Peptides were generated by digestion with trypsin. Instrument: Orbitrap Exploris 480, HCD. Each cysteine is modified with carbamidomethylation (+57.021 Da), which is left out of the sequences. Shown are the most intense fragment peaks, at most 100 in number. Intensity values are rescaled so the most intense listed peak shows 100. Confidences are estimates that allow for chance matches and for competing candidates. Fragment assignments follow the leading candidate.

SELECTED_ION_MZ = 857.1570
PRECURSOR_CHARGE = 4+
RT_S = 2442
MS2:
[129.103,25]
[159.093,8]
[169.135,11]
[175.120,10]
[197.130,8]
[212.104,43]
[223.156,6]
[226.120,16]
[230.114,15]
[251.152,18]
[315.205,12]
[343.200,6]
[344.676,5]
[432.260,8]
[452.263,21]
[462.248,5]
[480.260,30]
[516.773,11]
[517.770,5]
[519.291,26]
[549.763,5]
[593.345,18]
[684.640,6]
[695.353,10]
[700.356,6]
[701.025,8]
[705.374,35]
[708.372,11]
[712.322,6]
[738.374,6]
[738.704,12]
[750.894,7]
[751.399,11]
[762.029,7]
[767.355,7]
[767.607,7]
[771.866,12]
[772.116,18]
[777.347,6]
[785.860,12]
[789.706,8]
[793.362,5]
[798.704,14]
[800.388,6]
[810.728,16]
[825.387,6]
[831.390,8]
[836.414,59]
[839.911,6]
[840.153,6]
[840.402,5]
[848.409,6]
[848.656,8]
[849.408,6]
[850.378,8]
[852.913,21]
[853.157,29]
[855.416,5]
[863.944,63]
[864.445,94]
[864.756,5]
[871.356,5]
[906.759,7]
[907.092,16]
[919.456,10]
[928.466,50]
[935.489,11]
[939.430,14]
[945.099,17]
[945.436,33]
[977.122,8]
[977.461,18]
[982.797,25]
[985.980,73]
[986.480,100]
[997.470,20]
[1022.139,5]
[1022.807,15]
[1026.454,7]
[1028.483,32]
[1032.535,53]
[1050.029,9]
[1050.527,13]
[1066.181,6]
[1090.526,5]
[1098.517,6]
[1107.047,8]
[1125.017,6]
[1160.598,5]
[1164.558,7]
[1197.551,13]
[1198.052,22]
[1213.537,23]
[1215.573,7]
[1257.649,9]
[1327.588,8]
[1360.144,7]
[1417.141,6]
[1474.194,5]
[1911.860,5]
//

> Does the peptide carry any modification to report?
No, nothing to report.

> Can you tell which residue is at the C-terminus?
Residue: arginine (R).

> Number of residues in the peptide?
31 amino acid residues.

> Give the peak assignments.
y1 +R 175.12, y4 +SVA 432.26, y5 +S 519.29, y6 +W 705.37, y7 +M 836.41, y8 +V 935.49, y9 +P 1032.54, y9++ 516.77, y10 +Q 1160.60, y11 +P 1257.65, y13++ +RS 750.89, y15++ +PE 863.94, y16++ +E 928.47, y17++ +D 985.98, y18++ +K 1050.03, y18+++ 700.36, y19++ +N 1107.05, y19+++ 738.37, y20++ +D 1164.56, y24+++ 906.76, y25++ +D 1417.14, y25+++ 945.10, y26+++ +L 982.80, y27+++ +H 1028.48, y28+++ +L 1066.18, b3 +ASA 230.11, b4 +L 343.20, b5 +H 480.26, b6 +L 593.35, b7 +D 708.37, b10 +SSD 997.47, b11 +T 1098.52, b11++ 549.76, b12 +D 1213.54, b13 +N 1327.59, b15++ +KD 785.86, b16++ +E 850.38, b22++ 1197.55, b22+++ 798.70, y6-NH3++ 344.68, y16-H2O++ 919.46, y17-NH3++ 977.46, b3-H2O 212.10, b5-H2O 462.25, b15-NH3++ 777.35, b21-NH3++ 1125.02, a4 315.21, a5 452.26, precursor-NH3++++ 852.91, internal-PV-CO 169.14, internal-PV 197.13, internal-LH-CO 223.16, internal-PQ 226.12, internal-LH 251.15, internal-PERSPQ 695.35, immonium W 159.09, y19+++ isotope 738.70, y13++ isotope 751.40, precursor-NH3++++ isotope 853.16, y15++ isotope 864.45, y24+++ isotope 907.09, y25+++ isotope 945.44, y17++ isotope 986.48, y18++ isotope 1050.53, b22++ isotope 1198.05

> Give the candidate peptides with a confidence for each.
  ASALHLDSSDTDNKDEPERSPQPVMWSSVAR (0.99)